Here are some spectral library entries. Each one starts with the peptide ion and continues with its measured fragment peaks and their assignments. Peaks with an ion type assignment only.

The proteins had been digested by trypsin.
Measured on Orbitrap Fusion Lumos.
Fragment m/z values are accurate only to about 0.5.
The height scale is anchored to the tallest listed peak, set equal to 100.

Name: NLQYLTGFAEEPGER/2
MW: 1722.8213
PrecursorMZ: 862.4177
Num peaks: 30
175.13 6 y1
200.11 13 a2
228.12 7 b2
339.26 4 b3-17
343.23 3 y3-18
356.19 26 b3
441.18 11 y4-17
458.22 36 y4
502.34 5 b4-17
519.28 14 b4
570.32 5 y5-17
587.40 18 y5
604.46 3 a5
615.34 4 b5-17
698.38 3 y6-18
716.39 16 y6 or b6-17
733.35 4 b6
787.42 28 y7
853.58 3 precursor-18^2
934.45 18 y8
974.50 4 y9-17
991.50 68 y9
1074.58 5 y10-18
1092.53 100 y10
1187.66 7 y11-18
1205.61 76 y11
1350.67 8 y12-18
1368.67 88 y12
1478.73 9 y13-18
1496.81 21 y13
Confidence: 99%